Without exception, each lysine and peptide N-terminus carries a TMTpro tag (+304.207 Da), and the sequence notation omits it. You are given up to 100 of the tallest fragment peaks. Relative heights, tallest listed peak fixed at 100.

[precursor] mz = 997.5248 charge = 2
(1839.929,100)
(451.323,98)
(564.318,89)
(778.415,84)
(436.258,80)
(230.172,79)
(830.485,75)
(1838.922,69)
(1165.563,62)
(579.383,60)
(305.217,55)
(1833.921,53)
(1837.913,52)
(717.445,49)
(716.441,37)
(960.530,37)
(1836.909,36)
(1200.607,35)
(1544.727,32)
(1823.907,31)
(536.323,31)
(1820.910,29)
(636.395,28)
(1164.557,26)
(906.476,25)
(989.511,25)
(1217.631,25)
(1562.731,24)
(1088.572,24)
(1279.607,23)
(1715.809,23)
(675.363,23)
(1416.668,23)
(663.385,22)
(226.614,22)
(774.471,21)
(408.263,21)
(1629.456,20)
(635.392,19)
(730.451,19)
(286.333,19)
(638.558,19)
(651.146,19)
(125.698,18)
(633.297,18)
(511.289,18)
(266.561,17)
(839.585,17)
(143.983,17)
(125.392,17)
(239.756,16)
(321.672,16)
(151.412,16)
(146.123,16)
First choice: MQVDQEEGGHQK
Confidence: confident, 99%
Elemental formula: C71[13C]14H138N20[15N]4O28S
Mass error: +8.3 ppm
Bonds covered: 9 of 11
Protein match: Heat shock 70 kDa protein 4L (Hspa4l, P48722)
Annotated peaks:
  451.323 y(1)+
  564.318 b(2)+
  778.415 b(4)+
  436.258 b(1)+
  830.485 y(5)+
  579.383 y(2)+
  305.217 tag ion
  716.441 y(3)+
  536.323 a(2)+
  1164.557 b(7)+
  906.476 b(5)+
  1088.572 y(7)+
  663.385 b(3)+
  408.263 a(1)+
  635.392 a(3)+

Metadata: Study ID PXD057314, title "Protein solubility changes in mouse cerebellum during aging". The sample was taken from Mus musculus. Recorded for this sample: run type: fraction series; material: cerebellum; fraction: 54. The digestion used trypsin. Instrument: Orbitrap Exploris 480 (fragmentation by HCD).